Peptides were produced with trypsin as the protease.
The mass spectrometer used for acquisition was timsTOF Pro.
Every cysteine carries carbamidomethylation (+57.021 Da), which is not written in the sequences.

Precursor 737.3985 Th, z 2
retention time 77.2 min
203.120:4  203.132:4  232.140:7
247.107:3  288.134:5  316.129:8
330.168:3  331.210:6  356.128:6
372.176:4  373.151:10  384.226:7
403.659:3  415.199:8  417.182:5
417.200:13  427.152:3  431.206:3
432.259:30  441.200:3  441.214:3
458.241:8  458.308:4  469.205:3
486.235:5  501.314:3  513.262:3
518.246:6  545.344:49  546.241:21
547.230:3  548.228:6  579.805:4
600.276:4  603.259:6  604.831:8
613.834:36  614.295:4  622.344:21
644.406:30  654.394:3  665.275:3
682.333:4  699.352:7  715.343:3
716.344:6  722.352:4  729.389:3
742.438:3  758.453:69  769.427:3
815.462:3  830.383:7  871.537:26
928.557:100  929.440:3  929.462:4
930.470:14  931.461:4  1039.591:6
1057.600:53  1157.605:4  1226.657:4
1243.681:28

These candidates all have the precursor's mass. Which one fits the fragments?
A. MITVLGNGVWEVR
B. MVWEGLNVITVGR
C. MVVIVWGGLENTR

B, MVWEGLNVITVGR.

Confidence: high, 99%
Annotated peaks: y9 = 928.56, y7 = 758.45, y10 = 1057.60, y5 = 545.34, y11-NH3(2+) = 613.83, y6 = 644.41, y4 = 432.26, y11 = 1243.68, y8 = 871.54, y11(2+) = 622.34, b4 = 546.24, b3 = 417.20, int(WEG) = 373.15, int(WE) = 316.13, int(VWE) = 415.20, int(GLNV) = 384.23, y2 = 232.14, b7 = 830.38, b5 = 603.26, a4 = 518.25, b6 = 716.34, y10-H2O = 1039.59, y3 = 331.21, int(WE-CO) = 288.13, int(WEGL) = 486.24, a2 = 203.12, b8 = 929.46, y11-NH3 = 1226.66